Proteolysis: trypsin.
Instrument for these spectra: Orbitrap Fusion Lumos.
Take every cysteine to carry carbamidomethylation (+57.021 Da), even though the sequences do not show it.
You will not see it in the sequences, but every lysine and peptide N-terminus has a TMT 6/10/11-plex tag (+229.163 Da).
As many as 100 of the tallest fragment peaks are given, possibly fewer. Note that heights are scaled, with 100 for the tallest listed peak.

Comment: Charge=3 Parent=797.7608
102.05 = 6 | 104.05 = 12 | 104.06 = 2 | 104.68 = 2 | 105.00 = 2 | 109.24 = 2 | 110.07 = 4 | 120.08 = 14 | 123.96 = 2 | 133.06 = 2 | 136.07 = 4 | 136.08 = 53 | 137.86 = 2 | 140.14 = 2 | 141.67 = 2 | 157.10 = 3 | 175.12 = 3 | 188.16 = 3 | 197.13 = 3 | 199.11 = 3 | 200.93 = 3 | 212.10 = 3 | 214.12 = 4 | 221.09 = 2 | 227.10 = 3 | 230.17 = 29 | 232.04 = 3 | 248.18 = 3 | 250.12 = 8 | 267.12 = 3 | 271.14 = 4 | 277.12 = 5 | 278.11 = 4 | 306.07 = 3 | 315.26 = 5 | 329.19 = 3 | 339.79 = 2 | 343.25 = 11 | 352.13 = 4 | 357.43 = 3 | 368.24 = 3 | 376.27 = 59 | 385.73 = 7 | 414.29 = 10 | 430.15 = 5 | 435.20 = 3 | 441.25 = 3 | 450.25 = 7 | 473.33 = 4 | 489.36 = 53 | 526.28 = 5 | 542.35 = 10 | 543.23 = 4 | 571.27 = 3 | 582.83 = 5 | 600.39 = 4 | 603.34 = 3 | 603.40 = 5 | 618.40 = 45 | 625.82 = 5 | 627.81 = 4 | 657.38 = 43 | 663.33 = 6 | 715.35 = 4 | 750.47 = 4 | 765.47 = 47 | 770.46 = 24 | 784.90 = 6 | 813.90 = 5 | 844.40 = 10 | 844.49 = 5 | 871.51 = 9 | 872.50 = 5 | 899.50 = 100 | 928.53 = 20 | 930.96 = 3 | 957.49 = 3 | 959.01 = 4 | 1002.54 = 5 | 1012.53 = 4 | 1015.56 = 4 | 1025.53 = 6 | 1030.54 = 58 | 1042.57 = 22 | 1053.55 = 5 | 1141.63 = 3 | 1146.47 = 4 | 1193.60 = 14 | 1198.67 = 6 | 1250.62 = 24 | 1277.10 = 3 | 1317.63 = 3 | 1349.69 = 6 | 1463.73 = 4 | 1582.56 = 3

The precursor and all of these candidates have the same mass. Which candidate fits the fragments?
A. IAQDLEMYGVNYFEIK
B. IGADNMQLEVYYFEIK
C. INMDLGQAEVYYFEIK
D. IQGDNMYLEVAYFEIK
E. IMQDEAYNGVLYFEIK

Pick A, IAQDLEMYGVNYFEIK.

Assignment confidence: 0.99
Peak labels:
- b6, 899.50
- y1, 376.27
- b7, 1030.54
- y2, 489.36
- immonium Y, 136.08
- y4, 765.47
- y3, 618.40
- b4, 657.38
- intact tag, 230.17
- b5, 770.46
- b9, 1250.62
- y6, 1042.57
- y5, 928.53
- immonium F, 120.08
- b8, 1193.60
- immonium M, 104.05
- b1, 343.25
- b2, 414.29
- b3, 542.35
- a6, 871.51
- NY-CO internal, 250.12
- b10, 1349.69
- immonium E, 102.05
- y8, 1198.67
- a1, 315.26
- FE internal, 277.12
- a7, 1002.54
- b7-H2O, 1012.53
- GVN internal, 271.14
- MYG internal, 352.13
- VN internal, 214.12
- NY internal, 278.11
- b11, 1463.73
- y3-H2O, 600.39
- GV internal, 157.10
- YG internal, 221.09